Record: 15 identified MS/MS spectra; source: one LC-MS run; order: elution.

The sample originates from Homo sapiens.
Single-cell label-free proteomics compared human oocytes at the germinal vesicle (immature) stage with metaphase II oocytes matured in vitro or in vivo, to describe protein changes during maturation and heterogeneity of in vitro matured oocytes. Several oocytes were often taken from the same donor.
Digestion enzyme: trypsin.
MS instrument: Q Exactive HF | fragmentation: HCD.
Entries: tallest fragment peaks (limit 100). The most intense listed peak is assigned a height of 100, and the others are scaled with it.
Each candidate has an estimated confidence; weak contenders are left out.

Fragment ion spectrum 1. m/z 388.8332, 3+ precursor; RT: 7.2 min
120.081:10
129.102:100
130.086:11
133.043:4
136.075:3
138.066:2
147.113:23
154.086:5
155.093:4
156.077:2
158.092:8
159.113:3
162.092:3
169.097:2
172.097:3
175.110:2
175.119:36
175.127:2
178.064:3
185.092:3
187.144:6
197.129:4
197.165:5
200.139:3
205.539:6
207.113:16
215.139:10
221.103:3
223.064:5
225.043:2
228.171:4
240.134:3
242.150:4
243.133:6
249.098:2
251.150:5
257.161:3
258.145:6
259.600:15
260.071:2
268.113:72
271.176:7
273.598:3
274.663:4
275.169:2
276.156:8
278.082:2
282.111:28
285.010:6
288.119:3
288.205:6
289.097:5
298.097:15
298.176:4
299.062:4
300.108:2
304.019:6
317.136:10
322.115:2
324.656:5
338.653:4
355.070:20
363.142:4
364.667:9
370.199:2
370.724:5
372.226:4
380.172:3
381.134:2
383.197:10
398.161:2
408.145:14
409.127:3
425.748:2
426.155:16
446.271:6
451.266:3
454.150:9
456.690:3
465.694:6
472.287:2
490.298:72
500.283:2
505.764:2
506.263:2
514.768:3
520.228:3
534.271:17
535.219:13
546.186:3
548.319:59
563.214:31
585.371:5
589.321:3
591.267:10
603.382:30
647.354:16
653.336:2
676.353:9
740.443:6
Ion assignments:
mz,ion
120.081,F immonium
133.043,C(cam) immonium
158.092,y1-NH3
175.119,y1
207.113,a2
364.667,y6^2+
456.690,y8-H2O^2+
465.694,y8^2+
520.228,y4
591.267,y5
Best match: SFSDHAQC[+57.0215]GR
Match confidence: very likely, 90%
Organism: Homo sapiens; Order not shown by the fragments: S1-F2, S3-D4, Q7-G9
Looks chimeric with: HC[+57.0215]QHLTTLR, charge 3, m/z 389.20; its peaks: y2 288.205, b2 298.097, b3 426.155, y4 490.298, b4 563.214, y5 603.382, y6 740.443

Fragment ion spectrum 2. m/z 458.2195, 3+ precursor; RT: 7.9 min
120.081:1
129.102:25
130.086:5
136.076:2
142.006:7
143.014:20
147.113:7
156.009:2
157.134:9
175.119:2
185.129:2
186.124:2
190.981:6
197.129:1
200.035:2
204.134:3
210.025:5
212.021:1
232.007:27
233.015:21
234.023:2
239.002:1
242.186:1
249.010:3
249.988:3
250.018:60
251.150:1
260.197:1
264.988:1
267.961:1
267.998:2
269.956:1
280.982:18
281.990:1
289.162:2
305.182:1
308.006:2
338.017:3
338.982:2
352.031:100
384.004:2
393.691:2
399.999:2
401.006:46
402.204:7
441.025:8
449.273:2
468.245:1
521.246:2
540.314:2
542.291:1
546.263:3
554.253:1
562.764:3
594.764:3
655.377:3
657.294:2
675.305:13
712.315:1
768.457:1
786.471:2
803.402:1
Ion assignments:
mz,ion
129.102,y1-H2O
130.086,y1-NH3
136.076,Y immonium
147.113,y1
157.134,a2
185.129,b2
204.134,y2
305.182,y3
468.245,y4
521.246,y10^2+
562.764,y11-CH4SO^2+
594.764,y11^2+
712.315,y6
Best match: AIM[+15.9949]GSGKEDYTGK
Match confidence: very likely, 90%
Organism: Homo sapiens; Order not shown by the fragments: A1-I2, G4-K7, E8-D9
Looks chimeric with: KGQEVLIK, charge 2, m/z 457.79; its peaks: b2 186.124, y2 260.197, b5 542.291, b6 655.377, b7 768.457, y7 786.471

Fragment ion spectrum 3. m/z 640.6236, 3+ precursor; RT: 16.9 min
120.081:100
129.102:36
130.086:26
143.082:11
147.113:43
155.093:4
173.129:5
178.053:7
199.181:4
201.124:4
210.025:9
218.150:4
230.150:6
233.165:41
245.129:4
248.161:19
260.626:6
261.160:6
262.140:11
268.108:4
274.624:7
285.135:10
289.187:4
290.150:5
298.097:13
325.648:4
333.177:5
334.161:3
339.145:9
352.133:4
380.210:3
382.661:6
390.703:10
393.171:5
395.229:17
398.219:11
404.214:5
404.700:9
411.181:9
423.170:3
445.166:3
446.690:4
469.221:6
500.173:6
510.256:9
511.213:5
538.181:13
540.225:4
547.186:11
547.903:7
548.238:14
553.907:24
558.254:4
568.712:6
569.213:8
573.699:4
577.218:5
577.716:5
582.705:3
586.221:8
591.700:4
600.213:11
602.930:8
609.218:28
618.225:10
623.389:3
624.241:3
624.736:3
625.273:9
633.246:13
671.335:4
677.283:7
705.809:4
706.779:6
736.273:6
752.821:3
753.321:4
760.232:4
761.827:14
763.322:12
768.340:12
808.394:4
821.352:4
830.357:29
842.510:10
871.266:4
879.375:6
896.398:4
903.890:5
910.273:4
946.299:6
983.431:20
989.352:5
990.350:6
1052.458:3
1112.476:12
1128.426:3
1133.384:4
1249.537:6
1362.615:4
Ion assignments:
mz,ion
120.081,F immonium
129.102,y1-H2O
130.086,y1-NH3
147.113,y1
230.150,y2-H2O
233.165,a2
248.161,y2
261.160,b2
285.135,internal FH
298.097,internal HC[+57.0215]
380.210,b3-H2O
395.229,y3
398.219,b3
404.700,b6^2+
411.181,internal HC[+57.0215]L
445.166,internal FHC[+57.0215]
469.221,b7^2+
510.256,y4
540.225,internal C[+57.0215]LHE
548.238,internal HC[+57.0215]LH
553.907,y13^3+
558.254,b4
602.930,y14^3+
625.273,y10^2+
671.335,b5
705.809,b11^2+
752.821,y12-H2O^2+
753.321,y12-NH3^2+
761.827,y12^2+
763.322,b12^2+
768.340,y6
808.394,b6
821.352,y13-H2O^2+
830.357,y13^2+
879.375,y7-NH3
896.398,y7
903.890,y14^2+
983.431,y8
1112.476,y9
1249.537,y10
1362.615,y11
Best match: LFHC[+57.0215]LHESQEEDFTK
Match confidence: near certain, 99%
Organism: Homo sapiens; Order not shown by the fragments: none

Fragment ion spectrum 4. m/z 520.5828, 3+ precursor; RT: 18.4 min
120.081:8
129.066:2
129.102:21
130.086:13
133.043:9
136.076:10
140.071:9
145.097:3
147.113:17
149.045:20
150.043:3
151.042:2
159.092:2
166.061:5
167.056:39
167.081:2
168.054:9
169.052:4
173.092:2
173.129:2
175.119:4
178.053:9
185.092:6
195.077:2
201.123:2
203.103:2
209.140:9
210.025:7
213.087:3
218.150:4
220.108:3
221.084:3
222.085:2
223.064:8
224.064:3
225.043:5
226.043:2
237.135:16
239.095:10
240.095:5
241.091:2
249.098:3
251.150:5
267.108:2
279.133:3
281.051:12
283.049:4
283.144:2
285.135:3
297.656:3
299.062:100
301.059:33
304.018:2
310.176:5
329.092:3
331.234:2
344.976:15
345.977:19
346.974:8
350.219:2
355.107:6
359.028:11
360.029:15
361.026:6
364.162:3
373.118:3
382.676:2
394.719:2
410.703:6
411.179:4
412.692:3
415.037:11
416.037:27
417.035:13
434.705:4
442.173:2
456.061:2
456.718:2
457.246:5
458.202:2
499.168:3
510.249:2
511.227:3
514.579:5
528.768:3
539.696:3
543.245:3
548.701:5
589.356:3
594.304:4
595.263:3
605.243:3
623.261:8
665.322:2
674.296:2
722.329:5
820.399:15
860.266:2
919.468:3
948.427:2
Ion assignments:
mz,ion
120.081,F immonium
129.102,y1-H2O
130.086,y1-NH3
133.043,C(cam) immonium
136.076,Y immonium
147.113,y1
203.103,a2
213.087,b2-H2O
297.656,y4^2+
310.176,y2
373.118,b3-H2O
410.703,y6^2+
457.246,y3
514.579,precursor-H2O^3+
528.768,y8^2+
543.245,b9-H2O^2+
594.304,y4
623.261,b5-H2O
665.322,y10^2+
722.329,b6-H2O
820.399,y6
919.468,y7
948.427,b8-H2O
Best match: ETC[+57.0215]LHVPEHFYK
Match confidence: near certain, 99%
Organism: Homo sapiens; Order not shown by the fragments: E1-T2, C3-L4, P7-E8

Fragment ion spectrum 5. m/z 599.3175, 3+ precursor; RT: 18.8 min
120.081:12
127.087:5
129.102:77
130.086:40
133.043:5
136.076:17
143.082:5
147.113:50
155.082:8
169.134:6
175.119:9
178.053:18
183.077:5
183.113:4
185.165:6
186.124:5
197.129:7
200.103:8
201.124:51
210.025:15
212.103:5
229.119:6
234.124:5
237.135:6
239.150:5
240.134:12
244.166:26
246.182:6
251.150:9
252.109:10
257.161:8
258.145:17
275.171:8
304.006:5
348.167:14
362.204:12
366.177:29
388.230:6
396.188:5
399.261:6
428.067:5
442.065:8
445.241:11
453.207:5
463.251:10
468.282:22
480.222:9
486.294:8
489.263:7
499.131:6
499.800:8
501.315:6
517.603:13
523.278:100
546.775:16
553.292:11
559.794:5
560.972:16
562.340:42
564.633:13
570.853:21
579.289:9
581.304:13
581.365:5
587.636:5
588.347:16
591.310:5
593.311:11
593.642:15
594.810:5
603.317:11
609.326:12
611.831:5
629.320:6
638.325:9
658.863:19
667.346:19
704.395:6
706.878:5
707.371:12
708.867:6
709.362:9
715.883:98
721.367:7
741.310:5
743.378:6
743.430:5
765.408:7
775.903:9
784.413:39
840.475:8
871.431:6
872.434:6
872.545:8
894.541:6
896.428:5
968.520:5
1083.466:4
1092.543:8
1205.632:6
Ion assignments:
mz,ion
120.081,F immonium
129.102,y1-H2O
130.086,y1-NH3
133.043,C(cam) immonium
147.113,y1
257.161,y2-H2O
258.145,y2-NH3
275.171,y2
546.775,b9^2+
591.310,y4
593.311,precursor-H2O^3+
593.642,precursor-NH3^3+
594.810,b10-NH3^2+
603.317,b10^2+
704.395,y5
1092.543,b9
1205.632,b10
Best match: QLTRM[+15.9949]LADFLRC[+57.0215]QK
Match confidence: very likely, 85%
Organism: Homo sapiens; Order not shown by the fragments: Q1-F9, R11-C12

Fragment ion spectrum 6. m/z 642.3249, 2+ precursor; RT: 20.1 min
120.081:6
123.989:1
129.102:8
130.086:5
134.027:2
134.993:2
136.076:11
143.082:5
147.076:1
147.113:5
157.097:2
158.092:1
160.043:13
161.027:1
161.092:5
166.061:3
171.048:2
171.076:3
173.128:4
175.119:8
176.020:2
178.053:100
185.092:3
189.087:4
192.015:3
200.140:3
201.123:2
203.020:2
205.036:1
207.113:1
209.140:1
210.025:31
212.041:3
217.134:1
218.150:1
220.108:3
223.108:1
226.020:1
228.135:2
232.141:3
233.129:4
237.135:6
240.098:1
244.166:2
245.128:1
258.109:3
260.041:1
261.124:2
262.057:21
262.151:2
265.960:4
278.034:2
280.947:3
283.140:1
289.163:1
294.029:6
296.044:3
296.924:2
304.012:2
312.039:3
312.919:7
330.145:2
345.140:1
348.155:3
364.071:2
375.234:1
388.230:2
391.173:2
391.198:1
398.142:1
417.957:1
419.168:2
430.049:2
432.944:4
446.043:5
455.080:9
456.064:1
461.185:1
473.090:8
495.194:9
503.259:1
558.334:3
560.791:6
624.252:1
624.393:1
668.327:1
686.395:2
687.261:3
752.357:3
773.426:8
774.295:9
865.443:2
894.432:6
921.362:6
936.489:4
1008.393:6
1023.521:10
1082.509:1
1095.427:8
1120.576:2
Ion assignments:
mz,ion
136.076,Y immonium
158.092,y1-NH3
175.119,y1
233.129,a2
261.124,b2
330.145,b3-H2O
348.155,b3
503.259,y9-H2O^2+
558.334,y5
560.791,y10^2+
686.395,y6
773.426,y7
936.489,y8
1023.521,y9
1120.576,y10
Best match: YPSYSQAQALR
Match confidence: very likely, 90%
Organism: Homo sapiens; Order not shown by the fragments: A7-L10

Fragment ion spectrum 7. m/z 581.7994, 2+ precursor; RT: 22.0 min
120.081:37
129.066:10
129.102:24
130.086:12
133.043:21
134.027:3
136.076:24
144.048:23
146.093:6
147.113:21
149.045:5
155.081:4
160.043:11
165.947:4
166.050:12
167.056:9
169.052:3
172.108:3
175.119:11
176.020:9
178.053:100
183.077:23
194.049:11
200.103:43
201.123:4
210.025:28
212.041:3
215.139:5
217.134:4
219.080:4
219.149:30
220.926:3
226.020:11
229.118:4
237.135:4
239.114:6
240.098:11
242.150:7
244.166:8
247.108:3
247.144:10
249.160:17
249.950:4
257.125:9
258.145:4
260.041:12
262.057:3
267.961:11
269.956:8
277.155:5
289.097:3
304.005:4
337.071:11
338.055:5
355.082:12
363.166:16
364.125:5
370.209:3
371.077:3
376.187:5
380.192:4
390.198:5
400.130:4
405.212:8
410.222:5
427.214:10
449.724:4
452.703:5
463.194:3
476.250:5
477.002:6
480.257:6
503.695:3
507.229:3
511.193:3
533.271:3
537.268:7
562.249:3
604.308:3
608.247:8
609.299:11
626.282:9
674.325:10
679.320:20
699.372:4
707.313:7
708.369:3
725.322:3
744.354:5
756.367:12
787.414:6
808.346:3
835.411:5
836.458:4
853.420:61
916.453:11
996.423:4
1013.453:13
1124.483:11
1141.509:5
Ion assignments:
mz,ion
120.081,F immonium
129.102,y1-H2O
130.086,y1-NH3
147.113,y1
219.149,a2
247.144,b2
258.145,y2-H2O
376.187,b3
390.198,y3
449.724,y7-H2O^2+
537.268,y4
674.325,y5
787.414,y6
916.453,y7
Best match: FVEIHFNEK
Match confidence: near certain, 99%
Organism: Homo sapiens; Order not shown by the fragments: F1-V2, N7-E8

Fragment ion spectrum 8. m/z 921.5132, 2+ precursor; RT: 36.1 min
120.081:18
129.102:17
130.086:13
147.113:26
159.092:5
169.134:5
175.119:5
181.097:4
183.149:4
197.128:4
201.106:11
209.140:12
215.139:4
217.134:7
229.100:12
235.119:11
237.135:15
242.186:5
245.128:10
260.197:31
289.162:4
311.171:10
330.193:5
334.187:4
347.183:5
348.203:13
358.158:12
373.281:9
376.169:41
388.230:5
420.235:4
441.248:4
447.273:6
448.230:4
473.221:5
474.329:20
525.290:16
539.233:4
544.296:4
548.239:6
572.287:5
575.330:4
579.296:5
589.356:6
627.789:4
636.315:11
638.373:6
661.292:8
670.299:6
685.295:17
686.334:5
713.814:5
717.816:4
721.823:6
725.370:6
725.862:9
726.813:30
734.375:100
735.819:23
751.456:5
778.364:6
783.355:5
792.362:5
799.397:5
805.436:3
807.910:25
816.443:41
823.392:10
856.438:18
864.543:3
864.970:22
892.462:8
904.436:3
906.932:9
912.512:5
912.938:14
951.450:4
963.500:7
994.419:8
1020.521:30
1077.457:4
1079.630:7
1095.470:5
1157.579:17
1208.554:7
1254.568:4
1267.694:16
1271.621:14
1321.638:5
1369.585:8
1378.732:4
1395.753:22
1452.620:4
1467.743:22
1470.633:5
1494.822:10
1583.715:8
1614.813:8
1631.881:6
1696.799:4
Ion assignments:
mz,ion
175.119,y1
183.149,a2
289.162,y2
330.193,b3-H2O
348.203,b3
388.230,y3
447.273,b4
525.290,y4
575.330,b5
638.373,y5
751.456,y6
816.443,y14^2+
864.543,y7
864.970,y15^2+
912.512,precursor-H2O^2+
1079.630,y9
1267.694,y11
1378.732,y12-NH3
1395.753,y12
1494.822,y13
1631.881,y14
Best match: IPHVQGMSQILIHVNR
Match confidence: near certain, 99%
Organism: Homo sapiens; Order not shown by the fragments: G6-M7, S8-Q9
Looks chimeric with: MPFPVNHGASSEDTLLK, charge 2, m/z 921.96; its peaks: y1 147.113, b2 229.100, y2 260.197, y3 373.281, b3 376.169, b4 473.221, y4 474.329, b5 572.287, y5 589.356, b6 686.334, y7 805.436, b7 823.392, y8 892.462, b9 951.450, y9 963.500, y10 1020.521, y11 1157.579, y12 1271.621, b13 1369.585, y14 1467.743, b14 1470.633, b15 1583.715, y15 1614.813, b16 1696.799

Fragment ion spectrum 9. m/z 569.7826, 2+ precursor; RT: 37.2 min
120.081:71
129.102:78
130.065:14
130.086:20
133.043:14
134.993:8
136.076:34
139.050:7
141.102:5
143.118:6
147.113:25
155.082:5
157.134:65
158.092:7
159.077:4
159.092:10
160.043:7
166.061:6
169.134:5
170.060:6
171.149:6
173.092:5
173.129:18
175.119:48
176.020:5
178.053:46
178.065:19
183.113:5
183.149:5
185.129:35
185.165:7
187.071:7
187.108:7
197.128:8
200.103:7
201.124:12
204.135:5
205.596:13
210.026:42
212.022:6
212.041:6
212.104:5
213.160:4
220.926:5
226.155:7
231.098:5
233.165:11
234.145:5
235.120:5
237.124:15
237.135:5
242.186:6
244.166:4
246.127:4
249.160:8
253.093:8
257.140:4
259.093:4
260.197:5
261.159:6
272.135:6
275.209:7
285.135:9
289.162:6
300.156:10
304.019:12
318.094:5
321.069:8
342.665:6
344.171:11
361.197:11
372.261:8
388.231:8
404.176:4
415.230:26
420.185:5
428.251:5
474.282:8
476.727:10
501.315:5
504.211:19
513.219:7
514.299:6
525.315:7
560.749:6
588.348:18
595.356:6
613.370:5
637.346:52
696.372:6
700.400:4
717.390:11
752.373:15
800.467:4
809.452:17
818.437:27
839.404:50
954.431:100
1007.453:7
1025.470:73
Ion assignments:
mz,ion
136.076,Y immonium
157.134,a2
158.092,y1-NH3
159.092,W immonium
175.119,y1
185.129,b2
300.156,b3
318.094,internal DSD
344.171,y2-NH3
361.197,y2
474.282,y3
637.346,y4
752.373,y5
839.404,y6
954.431,y7
1007.453,y8-H2O
1025.470,y8
Best match: IADSDYLWR
Match confidence: near certain, 99%
Organism: Homo sapiens; Order not shown by the fragments: none
Looks chimeric with: C[+57.0215]C[+57.0215]TESLVNR, charge 2, m/z 569.76; its peaks: y2 289.162, b2 321.069, y3 388.231, y4 501.315, y5 588.348, y6 717.390, y7 818.437

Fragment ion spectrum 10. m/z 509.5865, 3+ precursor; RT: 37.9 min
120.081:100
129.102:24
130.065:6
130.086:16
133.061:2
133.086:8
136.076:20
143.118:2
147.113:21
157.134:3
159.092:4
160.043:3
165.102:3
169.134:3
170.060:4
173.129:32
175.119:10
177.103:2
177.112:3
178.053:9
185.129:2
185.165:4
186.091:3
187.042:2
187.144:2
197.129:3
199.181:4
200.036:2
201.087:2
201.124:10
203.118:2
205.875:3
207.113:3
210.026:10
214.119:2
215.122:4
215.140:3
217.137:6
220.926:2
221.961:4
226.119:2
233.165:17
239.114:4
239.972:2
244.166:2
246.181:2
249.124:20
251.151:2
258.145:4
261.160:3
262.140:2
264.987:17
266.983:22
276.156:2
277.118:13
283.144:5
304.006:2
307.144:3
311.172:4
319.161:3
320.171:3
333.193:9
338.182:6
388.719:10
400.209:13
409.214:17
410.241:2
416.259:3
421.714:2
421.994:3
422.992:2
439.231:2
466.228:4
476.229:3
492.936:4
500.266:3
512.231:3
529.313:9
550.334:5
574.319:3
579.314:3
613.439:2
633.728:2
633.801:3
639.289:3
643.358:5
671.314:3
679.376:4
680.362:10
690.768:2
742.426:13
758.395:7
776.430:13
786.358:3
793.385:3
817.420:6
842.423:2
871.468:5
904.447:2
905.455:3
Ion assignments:
mz,ion
120.081,F immonium
129.102,y1-H2O
130.086,y1-NH3
136.076,Y immonium
147.113,y1
233.165,a2
258.145,y2-H2O
261.160,b2
276.156,y2
421.714,y7^2+
574.319,y5
633.801,y10^2+
842.423,y7
Best match: FIYFNHMNLAEK
Match confidence: very likely, 90%
Organism: Homo sapiens; Order not shown by the fragments: F1-I2, Y3-N5, H6-M7, N8-A10

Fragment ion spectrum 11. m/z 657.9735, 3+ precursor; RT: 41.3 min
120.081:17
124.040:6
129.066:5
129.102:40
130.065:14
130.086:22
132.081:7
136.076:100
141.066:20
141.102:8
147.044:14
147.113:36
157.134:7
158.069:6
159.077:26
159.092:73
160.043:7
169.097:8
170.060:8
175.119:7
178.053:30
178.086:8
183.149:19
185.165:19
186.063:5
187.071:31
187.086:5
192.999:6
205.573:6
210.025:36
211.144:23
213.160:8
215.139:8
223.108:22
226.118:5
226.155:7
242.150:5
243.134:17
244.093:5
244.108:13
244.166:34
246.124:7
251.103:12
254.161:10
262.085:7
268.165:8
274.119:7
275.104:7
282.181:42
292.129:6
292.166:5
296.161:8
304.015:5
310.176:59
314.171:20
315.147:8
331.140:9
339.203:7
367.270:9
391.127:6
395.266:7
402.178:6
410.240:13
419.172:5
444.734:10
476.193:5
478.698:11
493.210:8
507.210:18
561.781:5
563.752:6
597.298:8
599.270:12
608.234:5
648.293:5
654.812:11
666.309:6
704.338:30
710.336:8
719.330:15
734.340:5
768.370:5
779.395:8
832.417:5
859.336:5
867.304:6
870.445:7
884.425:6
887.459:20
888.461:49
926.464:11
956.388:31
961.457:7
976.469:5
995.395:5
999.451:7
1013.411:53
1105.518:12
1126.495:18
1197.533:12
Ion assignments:
mz,ion
129.102,y1-H2O
130.086,y1-NH3
136.076,Y immonium
147.113,y1
159.092,W immonium
223.108,a2
226.118,internal GAP
242.150,internal AIG
251.103,b2
268.165,internal IGP
282.181,internal APL
315.147,internal WGA
331.140,internal SWG
339.203,internal GAPL
395.266,internal PLAI
402.178,internal SWGA
419.172,b3-H2O
476.193,b4-H2O
478.698,y9^2+
493.210,y4
507.210,y10^2+
563.752,y11^2+
599.270,y12^2+
608.234,y5
704.338,y14^2+
768.370,y16^2+
859.336,y8
956.388,y9
995.395,y10-H2O
1013.411,y10
1126.495,y11
1197.533,y12
Best match: YSWGAPLAIGPGGHDAC[+57.0215]DK
Match confidence: near certain, 99%
Organism: Homo sapiens; Order not shown by the fragments: Y1-S2, G4-A5, P6-L7, G12-H14, A16-D18

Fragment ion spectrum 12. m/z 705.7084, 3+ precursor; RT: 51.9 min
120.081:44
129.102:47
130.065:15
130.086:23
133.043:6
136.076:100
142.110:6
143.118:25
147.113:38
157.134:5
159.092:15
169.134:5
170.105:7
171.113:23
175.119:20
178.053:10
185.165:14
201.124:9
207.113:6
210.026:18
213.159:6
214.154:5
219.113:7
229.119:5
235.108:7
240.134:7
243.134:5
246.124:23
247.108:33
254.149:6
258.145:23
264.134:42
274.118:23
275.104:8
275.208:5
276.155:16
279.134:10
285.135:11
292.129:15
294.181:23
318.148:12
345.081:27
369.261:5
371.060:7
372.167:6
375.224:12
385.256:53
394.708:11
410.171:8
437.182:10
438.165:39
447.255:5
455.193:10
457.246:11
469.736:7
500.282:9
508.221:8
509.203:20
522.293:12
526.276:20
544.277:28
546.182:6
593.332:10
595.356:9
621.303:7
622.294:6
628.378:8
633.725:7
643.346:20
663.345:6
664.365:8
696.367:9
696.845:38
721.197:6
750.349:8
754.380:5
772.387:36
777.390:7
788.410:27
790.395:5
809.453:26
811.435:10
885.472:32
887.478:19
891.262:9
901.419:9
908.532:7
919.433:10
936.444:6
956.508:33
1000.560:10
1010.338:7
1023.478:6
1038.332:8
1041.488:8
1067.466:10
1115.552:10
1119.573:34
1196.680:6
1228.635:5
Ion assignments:
mz,ion
120.081,F immonium
133.043,C(cam) immonium
175.119,y1
385.256,y3
394.708,y6^2+
500.282,y4
628.378,y5
788.410,y6
887.478,y7
901.419,b8-H2O
919.433,b8
956.508,y16-NH3^2+
1000.560,y8
1115.552,b10
1196.680,y10
1228.635,b11
Best match: EGISFHFTPVLVC[+57.0215]KDPIR
Match confidence: very likely, 90%
Organism: Homo sapiens; Order not shown by the fragments: E1-T8, P9-V10, P16-I17
Looks chimeric with: QYYALEVSYFK, charge 2, m/z 705.85; its peaks: y1 147.113, b2 292.129, y2 294.181, b3 455.193, y3 457.246, y4 544.277, y5 643.346, y6 772.387, y7 885.472, y9 1119.573

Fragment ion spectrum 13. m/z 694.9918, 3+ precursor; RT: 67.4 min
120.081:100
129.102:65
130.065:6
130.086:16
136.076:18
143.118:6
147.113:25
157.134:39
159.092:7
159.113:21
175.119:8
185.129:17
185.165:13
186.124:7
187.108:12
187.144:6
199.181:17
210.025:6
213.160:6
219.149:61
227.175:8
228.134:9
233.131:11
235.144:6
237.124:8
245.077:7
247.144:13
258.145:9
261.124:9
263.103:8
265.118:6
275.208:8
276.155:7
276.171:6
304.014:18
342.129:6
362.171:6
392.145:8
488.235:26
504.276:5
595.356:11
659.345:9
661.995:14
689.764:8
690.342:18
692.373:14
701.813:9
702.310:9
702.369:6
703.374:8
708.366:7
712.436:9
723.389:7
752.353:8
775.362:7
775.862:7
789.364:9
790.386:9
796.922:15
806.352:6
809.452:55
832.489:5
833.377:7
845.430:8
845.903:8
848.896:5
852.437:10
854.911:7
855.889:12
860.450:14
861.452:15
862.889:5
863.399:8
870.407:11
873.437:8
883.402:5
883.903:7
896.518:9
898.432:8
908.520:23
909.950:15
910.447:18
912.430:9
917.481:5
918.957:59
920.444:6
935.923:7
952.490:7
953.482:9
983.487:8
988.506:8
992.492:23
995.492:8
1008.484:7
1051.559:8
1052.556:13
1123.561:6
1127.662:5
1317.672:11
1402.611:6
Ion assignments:
mz,ion
120.081,F immonium
159.113,a2
175.119,y1
187.108,b2
504.276,y4
690.342,y6
860.450,y8
861.452,y8 M+1
988.506,y9
Best match: SVFDGDDLM[+15.9949]VQGLGESELR
Match confidence: very likely, 90%
Organism: Homo sapiens; Order not shown by the fragments: S1-V2, F3-V10, G12-L13, G14-E15, S16-L18
Looks chimeric with: LVRPEVDVMC[+57.0215]TAFHDNEETFLKK, charge 4, m/z 695.35; its peaks: y1 147.113, b2 213.160, y2 275.208, b5 595.356, b7 809.452, b8 908.520, y9 1123.561

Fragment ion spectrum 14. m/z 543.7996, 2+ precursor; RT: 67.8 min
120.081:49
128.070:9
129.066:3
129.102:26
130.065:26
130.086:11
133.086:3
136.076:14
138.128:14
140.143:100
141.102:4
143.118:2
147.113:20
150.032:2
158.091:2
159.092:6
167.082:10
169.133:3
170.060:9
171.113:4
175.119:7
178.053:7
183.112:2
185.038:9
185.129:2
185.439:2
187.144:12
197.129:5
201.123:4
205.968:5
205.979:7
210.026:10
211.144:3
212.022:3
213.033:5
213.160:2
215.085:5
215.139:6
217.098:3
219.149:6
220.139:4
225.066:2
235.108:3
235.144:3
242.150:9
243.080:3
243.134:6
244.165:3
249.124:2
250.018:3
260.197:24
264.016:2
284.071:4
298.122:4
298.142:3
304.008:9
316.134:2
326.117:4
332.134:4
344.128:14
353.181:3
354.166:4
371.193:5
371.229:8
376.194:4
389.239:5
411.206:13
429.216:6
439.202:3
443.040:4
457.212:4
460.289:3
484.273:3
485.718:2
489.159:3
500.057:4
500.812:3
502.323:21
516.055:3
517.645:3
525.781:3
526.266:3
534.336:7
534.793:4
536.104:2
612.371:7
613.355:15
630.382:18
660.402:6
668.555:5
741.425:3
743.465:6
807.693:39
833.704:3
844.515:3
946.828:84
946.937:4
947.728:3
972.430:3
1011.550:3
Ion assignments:
mz,ion
129.102,y1-H2O
130.086,y1-NH3
147.113,y1
215.085,a2
225.066,b2-H2O
243.080,b2
260.197,y2
316.134,a3
326.117,b3-H2O
344.128,b3
353.181,internal QLE-H2O
371.193,internal QLE
371.229,y3-H2O
389.239,y3
429.216,a4
439.202,b4-H2O
457.212,b4
484.273,internal LQLE
502.323,y4
534.793,precursor-H2O^2+
612.371,y5-H2O
613.355,y5-NH3
630.382,y5
743.465,y6
844.515,y7
Best match: [-17.0265]-QMTLQLELK
Match confidence: near certain, 99%
Organism: Homo sapiens; Order not shown by the fragments: Q1-M2

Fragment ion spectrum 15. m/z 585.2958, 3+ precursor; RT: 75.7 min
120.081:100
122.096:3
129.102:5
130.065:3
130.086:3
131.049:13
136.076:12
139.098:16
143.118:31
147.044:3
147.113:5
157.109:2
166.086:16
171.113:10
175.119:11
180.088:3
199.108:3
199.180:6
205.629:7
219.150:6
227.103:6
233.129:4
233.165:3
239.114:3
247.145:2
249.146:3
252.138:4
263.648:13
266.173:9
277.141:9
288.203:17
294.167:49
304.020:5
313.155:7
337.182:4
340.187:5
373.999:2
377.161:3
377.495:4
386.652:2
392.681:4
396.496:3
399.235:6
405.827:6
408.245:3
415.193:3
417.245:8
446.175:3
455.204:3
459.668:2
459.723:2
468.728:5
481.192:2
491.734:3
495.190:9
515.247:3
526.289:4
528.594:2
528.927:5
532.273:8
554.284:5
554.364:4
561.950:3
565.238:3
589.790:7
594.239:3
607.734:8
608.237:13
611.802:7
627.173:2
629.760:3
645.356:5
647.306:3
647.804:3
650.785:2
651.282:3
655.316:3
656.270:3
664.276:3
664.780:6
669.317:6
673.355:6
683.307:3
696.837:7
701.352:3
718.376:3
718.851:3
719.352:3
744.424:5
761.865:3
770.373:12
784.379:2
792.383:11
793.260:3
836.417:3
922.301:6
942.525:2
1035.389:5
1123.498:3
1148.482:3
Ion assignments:
mz,ion
157.109,b2^2+
175.119,y1
288.203,y2
399.235,y3-H2O
417.245,y3
515.247,y4-NH3
532.273,y4
611.802,b10^2+
645.356,y5
647.306,y11-NH3^2+
647.804,y11-NH3^2+ M+1
669.317,b11^2+
Best match: RRMHDLNDALDELR
Match confidence: very likely, 85%
Organism: Homo sapiens; Order not shown by the fragments: M3-A9